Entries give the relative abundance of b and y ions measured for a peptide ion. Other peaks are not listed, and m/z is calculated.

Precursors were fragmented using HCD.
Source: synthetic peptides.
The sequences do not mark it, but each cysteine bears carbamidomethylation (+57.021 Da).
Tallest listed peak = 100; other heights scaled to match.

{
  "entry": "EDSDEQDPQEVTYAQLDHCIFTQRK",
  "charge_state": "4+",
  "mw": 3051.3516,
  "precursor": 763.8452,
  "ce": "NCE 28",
  "ms2": {"890.944": [100, "y14^2"],"745.372": [58, "y18^3"],"1004.999": [52, "y16^2"],"758.888": [46, "y12^2"],"940.478": [46, "y15^2"],"840.420": [44, "y13^2"],"1117.555": [23, "y18^2"],"819.264": [20, "b7"],"723.370": [18, "y11^2"],"1089.562": [15, "y8"],"245.077": [12, "b2"],"659.340": [12, "y10^2"],"147.113": [11, "y1"],"704.237": [11, "b6"],"545.285": [10, "y8^2"],"576.178": [10, "b5"],"1173.418": [10, "b10"],"1069.028": [9, "y17^2"],"594.298": [9, "y14^3"],"1204.589": [8, "y9"],"332.109": [8, "b3"],"679.389": [7, "y5"],"1044.375": [7, "b9"],"602.798": [7, "y9^2"],"447.136": [6, "b4"],"303.214": [6, "y2"]}
}

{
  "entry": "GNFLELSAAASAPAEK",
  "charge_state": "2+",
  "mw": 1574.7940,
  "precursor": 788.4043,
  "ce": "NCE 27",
  "ms2": {"444.245": [100, "y4"],"902.458": [96, "y10"],"744.389": [70, "y8"],"319.140": [63, "b3"],"1015.542": [57, "y11"],"815.426": [56, "y9"],"673.352": [49, "y7"],"1144.584": [49, "y12"],"602.314": [37, "y6"],"903.457": [30, "b9"],"515.282": [26, "y5"],"674.351": [21, "b6"],"172.072": [20, "b2"],"561.267": [18, "b5"],"432.224": [16, "b4"],"1257.668": [15, "y13"],"629.338": [9, "y13^2"],"761.383": [6, "b7"],"832.420": [6, "b8"],"276.155": [5, "y2"],"974.494": [5, "b10"],"147.113": [4, "y1"],"347.193": [3, "y3"],"1061.526": [2, "b11"],"1132.563": [1, "b12"],"1404.737": [1, "y14"],"702.872": [1, "y14^2"],"572.796": [1, "y12^2"],"508.275": [1, "y11^2"]}
}

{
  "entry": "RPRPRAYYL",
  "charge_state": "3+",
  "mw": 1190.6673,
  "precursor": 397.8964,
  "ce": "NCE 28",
  "ms2": {"132.102": [100, "y1"],"530.794": [78, "b8^2"],"518.290": [77, "y8^2"],"205.635": [42, "b3^2"],"782.420": [31, "y6"],"449.262": [25, "b7^2"],"295.165": [19, "y2"]}
}

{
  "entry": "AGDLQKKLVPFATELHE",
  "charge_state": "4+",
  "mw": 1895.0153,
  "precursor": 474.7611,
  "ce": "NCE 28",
  "ms2": {"628.294": [100, "y5"],"599.353": [87, "b11^2"],"285.119": [60, "y2"],"398.203": [53, "y3"],"527.246": [49, "y4"],"699.331": [40, "y6"],"525.819": [36, "b10^2"],"314.650": [36, "y5^2"],"477.293": [34, "b9^2"],"244.093": [32, "b3"],"634.872": [28, "b12^2"],"350.882": [23, "b10^3"],"148.060": [19, "y1"],"129.066": [17, "b2"],"357.177": [12, "b4"],"953.578": [10, "b9"],"485.235": [8, "b5"],"472.230": [8, "y8^2"],"609.000": [5, "y16^3"],"846.399": [5, "y7"],"457.266": [4, "b13^3"],"685.396": [4, "b13^2"],"741.425": [4, "b7"]}
}

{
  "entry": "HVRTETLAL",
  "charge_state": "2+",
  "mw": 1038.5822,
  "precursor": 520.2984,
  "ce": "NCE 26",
  "ms2": {"454.751": [100, "b8^2"],"419.233": [48, "b7^2"],"837.458": [23, "b7"],"203.139": [17, "y2"],"908.495": [13, "b8"],"362.690": [10, "b6^2"],"132.102": [10, "y1"],"724.374": [8, "b6"],"803.462": [7, "y7"],"902.531": [4, "y8"],"237.135": [4, "b2"],"623.326": [2, "b5"],"316.223": [1, "y3"],"393.236": [1, "b3"],"312.167": [1, "b5^2"],"451.769": [1, "y8^2"],"417.271": [1, "y4"],"494.283": [1, "b4"]}
}

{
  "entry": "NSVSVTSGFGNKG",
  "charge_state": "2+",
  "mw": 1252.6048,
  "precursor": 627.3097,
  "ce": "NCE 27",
  "ms2": {"953.469": [100, "y10"],"767.368": [53, "y8"],"301.151": [38, "b3"],"202.082": [31, "b2"],"1052.537": [25, "y11"],"866.437": [21, "y9"],"666.321": [19, "y7"],"579.289": [13, "y6"],"375.199": [13, "y4"],"388.183": [8, "b4"],"936.442": [6, "b10"],"522.267": [5, "y5"],"204.134": [4, "y2"],"570.288": [4, "y12^2"],"318.177": [3, "y3"],"1139.569": [3, "y12"],"526.772": [2, "y11^2"],"588.299": [2, "b6"],"675.331": [1, "b7"]}
}

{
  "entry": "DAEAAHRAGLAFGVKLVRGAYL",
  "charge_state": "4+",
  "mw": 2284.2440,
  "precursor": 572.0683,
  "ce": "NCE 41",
  "ms2": {"791.477": [100, "y7"],"187.071": [68, "b2"],"678.393": [67, "y6"],"919.572": [58, "y8"],"132.102": [39, "y1"],"657.386": [28, "y19^3"],"316.114": [26, "b3"],"532.268": [25, "b11^2"],"295.165": [21, "y2"],"460.290": [21, "y8^2"],"1075.662": [21, "y10"],"700.401": [19, "y20^3"],"579.325": [14, "y5"],"496.749": [13, "b10^2"],"633.707": [13, "y18^3"],"440.207": [10, "b9^2"],"647.388": [10, "y12^2"],"610.028": [9, "y17^3"],"611.869": [8, "y11^2"],"387.151": [7, "b4"],"634.313": [7, "b13^2"],"538.335": [7, "y10^2"],"1018.641": [7, "y9"],"950.057": [5, "y18^2"],"1222.731": [5, "y11"],"339.700": [5, "y6^2"],"1063.528": [4, "b11"],"767.959": [4, "y15^2"],"914.539": [3, "y17^2"],"1267.618": [3, "b13"],"509.824": [3, "y9^2"],"376.178": [3, "b7^2"],"605.802": [2, "b12^2"],"512.308": [2, "y15^3"]}
}

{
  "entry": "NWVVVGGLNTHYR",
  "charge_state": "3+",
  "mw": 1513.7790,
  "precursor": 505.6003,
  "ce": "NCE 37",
  "ms2": {"917.459": [100, "y8"],"1016.527": [41, "y9"],"690.332": [35, "y5"],"301.130": [35, "b2"],"459.233": [31, "y8^2"],"576.289": [20, "y4"],"400.198": [20, "b3"],"475.241": [18, "y3"],"338.182": [18, "y2"],"508.767": [16, "y9^2"],"860.437": [16, "y7"],"175.119": [15, "y1"],"430.722": [8, "y7^2"],"803.416": [7, "y6"],"402.212": [6, "y6^2"],"1115.596": [5, "y10"],"558.301": [4, "y10^2"],"345.670": [4, "y5^2"],"238.124": [2, "y3^2"],"288.648": [2, "y4^2"],"499.266": [1, "b4"]}
}

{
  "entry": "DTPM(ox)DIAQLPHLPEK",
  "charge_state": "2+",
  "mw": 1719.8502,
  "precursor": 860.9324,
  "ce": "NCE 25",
  "ms2": {"752.895": [100, "y13^2"],"373.208": [22, "y3"],"720.404": [22, "y6"],"1032.584": [18, "y9"],"1348.657": [9, "b12"],"803.419": [8, "y14^2"],"833.488": [8, "y7"],"1001.461": [7, "b9"],"961.547": [5, "y8"],"689.281": [5, "b6"],"1260.695": [5, "y11"],"1145.668": [5, "y10"],"486.292": [3, "y4"],"888.377": [3, "b8"],"760.318": [3, "b7"],"576.197": [2, "b5"],"1235.573": [2, "b11"],"1504.783": [2, "y13"],"1407.730": [1, "y12"],"623.351": [1, "y5"],"147.113": [1, "y1"],"704.369": [1, "y12^2"],"217.082": [1, "b2"],"461.170": [1, "b4"],"1574.752": [1, "b14"],"276.155": [1, "y2"],"787.880": [1, "b14^2"],"573.338": [1, "y10^2"],"630.851": [1, "y11^2"],"314.135": [1, "b3"]}
}

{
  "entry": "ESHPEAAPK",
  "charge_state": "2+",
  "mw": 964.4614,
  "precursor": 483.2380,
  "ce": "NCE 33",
  "ms2": {"612.335": [100, "y6"],"244.166": [64, "y2"],"147.113": [42, "y1"],"354.141": [26, "b3"],"722.310": [25, "b7"],"375.201": [17, "y7^2"],"651.273": [13, "b6"],"315.203": [13, "y3"]}
}

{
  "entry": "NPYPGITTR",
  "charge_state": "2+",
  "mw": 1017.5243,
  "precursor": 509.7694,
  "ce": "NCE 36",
  "ms2": {"644.373": [100, "y6"],"322.690": [18, "y6^2"],"547.320": [16, "y5"],"375.166": [10, "b3"],"807.436": [8, "y7"],"377.214": [6, "y3"],"212.103": [6, "b2"],"175.119": [6, "y1"],"490.298": [3, "y4"],"276.167": [2, "y2"],"404.222": [1, "y7^2"],"904.489": [1, "y8"],"472.219": [1, "b4"],"452.748": [1, "y8^2"]}
}

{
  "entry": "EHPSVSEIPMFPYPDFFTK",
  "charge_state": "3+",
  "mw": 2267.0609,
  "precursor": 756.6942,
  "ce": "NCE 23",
  "ms2": {"1014.493": [100, "y8"],"879.421": [75, "b8"],"695.331": [62, "y11^2"],"507.750": [53, "y8^2"],"488.740": [34, "b9^2"],"581.284": [31, "y9^2"],"1107.514": [28, "b10"],"627.795": [23, "b11^2"],"754.377": [20, "y6"],"1254.582": [17, "b11"],"766.337": [16, "b7"],"554.261": [13, "b10^2"],"1161.562": [11, "y9"],"1389.655": [7, "y11"],"917.440": [6, "y7"],"440.214": [6, "b8^2"],"267.109": [3, "b2"],"676.321": [3, "b12^2"],"751.873": [3, "y12^2"],"1292.602": [2, "y10"],"542.297": [2, "y4"],"377.692": [2, "y6^2"],"383.672": [2, "b7^2"],"1001.487": [1, "y17^2"],"550.262": [1, "b5"],"459.224": [1, "y7^2"],"248.160": [1, "y2"],"637.294": [1, "b6"],"147.113": [1, "y1"]}
}